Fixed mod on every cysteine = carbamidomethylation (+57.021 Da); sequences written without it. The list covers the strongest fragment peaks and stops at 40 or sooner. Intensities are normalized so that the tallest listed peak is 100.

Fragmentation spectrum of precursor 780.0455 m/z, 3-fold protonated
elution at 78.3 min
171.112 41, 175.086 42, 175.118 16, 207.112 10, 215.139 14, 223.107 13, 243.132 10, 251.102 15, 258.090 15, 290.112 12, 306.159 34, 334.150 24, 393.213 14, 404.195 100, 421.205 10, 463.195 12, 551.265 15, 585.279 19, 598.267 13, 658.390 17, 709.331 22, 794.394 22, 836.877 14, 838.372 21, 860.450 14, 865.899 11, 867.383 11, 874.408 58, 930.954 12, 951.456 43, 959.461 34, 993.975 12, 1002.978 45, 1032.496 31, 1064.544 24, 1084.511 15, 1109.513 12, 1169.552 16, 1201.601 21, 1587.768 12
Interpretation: VAYSGICGTDLHILEGTFPCK, 99%
Theoretical neutral mass: 2337.1133 Da
Mass error: +0.6 ppm
Bonds covered: 13 of 20
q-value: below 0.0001
Protein: Enoyl reductase (ER) domain-containing protein (100120535, A0A7M7QYC9)
Location: 32-52
Peak identities:
171.112	b2
215.139	LE-CO internal
223.107	YS-CO internal
243.132	LE internal
251.102	YS internal
258.090	PC internal
290.112	y2-NH3
393.213	a4
404.195	y3
421.205	b4
551.265	y4
709.331	y6
794.394	y14²⁺
838.372	y7
865.899	y15-NH3²⁺
874.408	y15²⁺
930.954	y16²⁺
951.456	y8
959.461	y17²⁺
993.975	y18-H2O²⁺
1002.978	y18²⁺
1064.544	y9
1084.511	y19²⁺
1201.601	y10
1587.768	y14

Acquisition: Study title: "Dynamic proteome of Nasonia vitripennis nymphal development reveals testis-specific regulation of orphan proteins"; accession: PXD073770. Sample species: Nasonia vitripennis. Protein cleavage by trypsin. The peptides were measured on Q Exactive HF.